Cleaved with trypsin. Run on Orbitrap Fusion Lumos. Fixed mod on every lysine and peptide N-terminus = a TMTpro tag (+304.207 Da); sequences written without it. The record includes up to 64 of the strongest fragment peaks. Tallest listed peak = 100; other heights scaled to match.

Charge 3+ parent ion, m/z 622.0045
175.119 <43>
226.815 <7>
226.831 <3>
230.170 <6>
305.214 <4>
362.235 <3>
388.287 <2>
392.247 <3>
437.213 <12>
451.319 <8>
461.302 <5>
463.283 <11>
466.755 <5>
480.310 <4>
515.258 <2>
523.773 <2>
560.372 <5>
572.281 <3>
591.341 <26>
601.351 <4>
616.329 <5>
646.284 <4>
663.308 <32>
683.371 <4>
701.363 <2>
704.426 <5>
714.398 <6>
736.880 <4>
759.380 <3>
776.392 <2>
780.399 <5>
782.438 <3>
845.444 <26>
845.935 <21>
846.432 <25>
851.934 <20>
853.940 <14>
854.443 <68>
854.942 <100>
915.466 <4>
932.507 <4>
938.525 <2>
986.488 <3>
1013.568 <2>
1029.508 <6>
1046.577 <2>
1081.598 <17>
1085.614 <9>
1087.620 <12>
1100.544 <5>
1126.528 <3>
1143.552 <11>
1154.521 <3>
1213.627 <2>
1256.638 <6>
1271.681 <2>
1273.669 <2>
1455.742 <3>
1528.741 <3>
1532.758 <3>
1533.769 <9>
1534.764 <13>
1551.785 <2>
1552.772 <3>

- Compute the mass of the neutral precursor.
  By the relation M = (m/z − 1.00728) × 3, M is 1862.992 Da.

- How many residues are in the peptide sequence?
  Residue count: 13.

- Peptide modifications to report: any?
  No, there is none to report.

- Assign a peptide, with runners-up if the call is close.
  SAQINNIRPEFDR [very high, 99%]

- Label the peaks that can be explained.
  y1 175.119
intact tag 305.214
b1 392.247
y3 437.213
b2 463.283
y7++ 466.755
y8-NH3++ 515.258
y8++ 523.773
y9-NH3++ 572.281
b3 591.341
b8++ 601.351
prec-NH3+++ 616.329
y5-NH3 646.284
y5 663.308
y11++ 701.363
b4 704.426
b10++ 714.398
y12++ 736.880
b12++ 845.444
y7-NH3 915.466
b6 932.507
y8-NH3 1029.508
y9-NH3 1143.552
y10-NH3 1256.638
y10 1273.669
y12-NH3 1455.742